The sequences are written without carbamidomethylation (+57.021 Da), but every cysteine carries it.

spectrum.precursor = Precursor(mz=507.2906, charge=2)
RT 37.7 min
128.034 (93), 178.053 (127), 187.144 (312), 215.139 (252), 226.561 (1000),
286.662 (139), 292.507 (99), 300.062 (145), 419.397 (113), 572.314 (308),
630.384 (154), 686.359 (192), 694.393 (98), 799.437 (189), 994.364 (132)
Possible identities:
1. TILNPGSVGR (prob. 0.90)
Modified residues: none; Molecular formula: C43H76N14O14; Theoretical neutral mass: 1012.5665 Da; Residues the ladder does not order: T1-I2, P5-R10
Identified fragments:
187.144 → a2
215.139 → b2
286.662 → y6^2+
572.314 → y6
686.359 → y7
799.437 → y8

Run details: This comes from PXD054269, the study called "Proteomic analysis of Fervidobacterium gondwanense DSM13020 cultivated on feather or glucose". The sample derives from Fervidobacterium gondwanense DSM 13020. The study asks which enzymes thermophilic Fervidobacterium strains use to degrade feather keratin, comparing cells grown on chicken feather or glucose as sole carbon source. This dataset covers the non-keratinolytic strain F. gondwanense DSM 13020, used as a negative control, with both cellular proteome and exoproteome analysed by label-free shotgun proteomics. Conditions of this sample: strain: DSM 13020; genome: CP126501. Protease for the digest: trypsin. The mass spectrometer used for acquisition was Orbitrap Exploris 480.